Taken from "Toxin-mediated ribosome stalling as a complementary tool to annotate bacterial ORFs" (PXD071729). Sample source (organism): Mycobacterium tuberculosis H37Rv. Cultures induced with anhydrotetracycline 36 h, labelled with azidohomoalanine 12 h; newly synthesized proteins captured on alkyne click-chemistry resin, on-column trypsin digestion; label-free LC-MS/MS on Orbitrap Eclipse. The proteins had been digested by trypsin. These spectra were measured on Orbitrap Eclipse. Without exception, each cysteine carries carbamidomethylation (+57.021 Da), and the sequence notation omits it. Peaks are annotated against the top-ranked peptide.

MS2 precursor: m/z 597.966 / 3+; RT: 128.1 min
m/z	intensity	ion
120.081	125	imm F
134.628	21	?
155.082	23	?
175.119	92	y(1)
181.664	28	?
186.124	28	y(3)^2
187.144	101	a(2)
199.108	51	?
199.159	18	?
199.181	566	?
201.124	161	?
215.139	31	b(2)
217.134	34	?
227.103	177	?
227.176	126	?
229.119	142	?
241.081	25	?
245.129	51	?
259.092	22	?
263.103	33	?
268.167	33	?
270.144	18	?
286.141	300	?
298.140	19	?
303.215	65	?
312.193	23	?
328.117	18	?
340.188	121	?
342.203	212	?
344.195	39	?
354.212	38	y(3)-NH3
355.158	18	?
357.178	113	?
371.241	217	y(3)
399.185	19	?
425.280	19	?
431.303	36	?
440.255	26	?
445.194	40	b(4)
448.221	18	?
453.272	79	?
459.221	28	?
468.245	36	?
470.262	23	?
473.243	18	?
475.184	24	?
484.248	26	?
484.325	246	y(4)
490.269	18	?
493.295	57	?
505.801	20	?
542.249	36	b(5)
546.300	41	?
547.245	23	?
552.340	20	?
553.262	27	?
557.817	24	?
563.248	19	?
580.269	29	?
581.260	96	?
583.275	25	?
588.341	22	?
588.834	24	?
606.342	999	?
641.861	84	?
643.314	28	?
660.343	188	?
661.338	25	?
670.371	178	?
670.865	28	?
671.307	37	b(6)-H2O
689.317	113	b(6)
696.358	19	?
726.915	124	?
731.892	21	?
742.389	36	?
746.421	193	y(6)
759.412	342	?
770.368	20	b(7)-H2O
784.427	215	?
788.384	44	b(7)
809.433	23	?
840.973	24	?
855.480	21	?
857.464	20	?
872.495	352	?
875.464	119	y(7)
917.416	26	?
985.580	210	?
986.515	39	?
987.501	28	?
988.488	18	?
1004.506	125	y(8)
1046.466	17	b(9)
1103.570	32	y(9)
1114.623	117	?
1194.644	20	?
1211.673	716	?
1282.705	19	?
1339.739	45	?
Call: TLDDPFVEEFDLPVR (confidence 0.99)
Chemical formula: C82H122N18O27 | Calculated monoisotopic mass: 1790.8727 Da | Intensity explained: 19% | Backbone bonds with an ion: 10 of 14 | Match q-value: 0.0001 | Source protein: 3-oxoacyl-[acyl-carrier-protein] synthase 2 (kasB, P9WQD7) | Position in protein: 44-58 | Observed mass: 1790.876 Da | Order taken from the database: T1-L2, F10-D11, P13-V14
Probably mixed in: LIDLGAPEIIVNNEKR [z=3] - 227.176 b(2); 303.215 y(2); 342.203 b(3); 546.300 y(4); 660.343 y(5); 759.412 y(6); 872.495 y(7); 985.580 y(8); 1114.623 y(9); 1211.673 y(10); 1339.739 y(12)